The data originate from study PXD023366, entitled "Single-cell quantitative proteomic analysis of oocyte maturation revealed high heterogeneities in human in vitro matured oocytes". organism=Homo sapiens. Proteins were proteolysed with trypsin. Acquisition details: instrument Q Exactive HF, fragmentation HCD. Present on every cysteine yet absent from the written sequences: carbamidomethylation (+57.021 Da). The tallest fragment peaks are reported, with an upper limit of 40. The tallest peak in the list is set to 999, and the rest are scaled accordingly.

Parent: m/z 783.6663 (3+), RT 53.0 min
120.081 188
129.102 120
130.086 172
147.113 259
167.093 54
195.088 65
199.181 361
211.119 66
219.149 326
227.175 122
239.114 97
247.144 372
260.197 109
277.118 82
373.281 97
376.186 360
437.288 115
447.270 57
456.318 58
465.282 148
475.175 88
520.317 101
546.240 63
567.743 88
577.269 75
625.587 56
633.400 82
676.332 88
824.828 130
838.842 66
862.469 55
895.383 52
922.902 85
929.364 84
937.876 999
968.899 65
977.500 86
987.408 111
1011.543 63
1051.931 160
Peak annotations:
* 120.081 = imm. F
* 219.149 = a2
* 247.144 = b2
* 277.118 = int. FE
* 376.186 = b3
* 577.269 = y5
* 676.332 = y6
* 824.828 = y14^2
* 929.364 = y16-NH3^2
* 937.876 = y16^2
* 987.408 = y17^2
* 1051.931 = y18^2
Putative IDs:
1) VFEVPEMSPVTCCDVSSNNR with a sodium ion in place of a proton (+21.982 Da); the site is not settled: 0.40